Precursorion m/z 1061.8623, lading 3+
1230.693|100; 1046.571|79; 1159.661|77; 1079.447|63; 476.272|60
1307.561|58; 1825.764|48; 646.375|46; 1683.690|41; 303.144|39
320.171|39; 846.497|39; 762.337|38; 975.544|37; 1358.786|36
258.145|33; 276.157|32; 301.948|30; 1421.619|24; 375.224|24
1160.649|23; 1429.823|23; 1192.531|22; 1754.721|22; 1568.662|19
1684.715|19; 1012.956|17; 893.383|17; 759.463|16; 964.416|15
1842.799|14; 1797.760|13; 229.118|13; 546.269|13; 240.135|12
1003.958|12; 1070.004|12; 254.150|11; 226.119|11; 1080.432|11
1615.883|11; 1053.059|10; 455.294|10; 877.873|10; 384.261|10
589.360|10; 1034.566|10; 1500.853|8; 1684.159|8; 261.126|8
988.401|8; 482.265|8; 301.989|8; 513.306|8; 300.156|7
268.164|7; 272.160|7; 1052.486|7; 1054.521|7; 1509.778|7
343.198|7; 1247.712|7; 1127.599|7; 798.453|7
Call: YRPETDMADLDNFDAAKALAESIGITVEK (prob. 90%)
PTMs: none
Calculated monoisotopic mass: 3182.5442 Da
Cleavages seen: 24 of 28
Measured neutral mass: 3182.565 Da
Order not fixed by the main ion series: Y1-R2, P3-E4, T5-D6, E28-K29
Assignments: 229.118 -> int. DL, 254.150 -> int. GIT-H2O, 258.145 -> y(2)-H2O, 272.160 -> int. GIT, 276.157 -> y(2), 300.156 -> int. ADL, 303.144 -> b(2)-NH3, 320.171 -> b(2), 375.224 -> y(3), 384.261 -> int. AKAL, 476.272 -> y(4), 546.269 -> b(4), 589.360 -> y(5), 646.375 -> y(6), 759.463 -> y(7), 762.337 -> b(6), 846.497 -> y(8), 877.873 -> b(15) 2+, 893.383 -> b(7), 964.416 -> b(8), 975.544 -> y(9), 1003.958 -> b(18)-H2O 2+, 1012.956 -> b(18) 2+, 1046.571 -> y(10), 1053.059 -> y(20) 2+, 1079.447 -> b(9), 1159.661 -> y(11), 1192.531 -> b(10), 1230.693 -> y(12), 1307.561 -> b(11), 1358.786 -> y(13), 1421.619 -> b(12), 1429.823 -> y(14), 1500.853 -> y(15), 1568.662 -> b(13), 1615.883 -> y(16), 1683.690 -> b(14), 1754.721 -> b(15), 1825.764 -> b(16)

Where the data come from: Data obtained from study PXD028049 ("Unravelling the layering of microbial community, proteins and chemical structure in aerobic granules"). Sample details: organism: microbial community (aerobic granular sludge); extract: cation exchange resin layer extraction, protein. Proteins were proteolysed with trypsin. For these measurements the instrument was Q Exactive HF.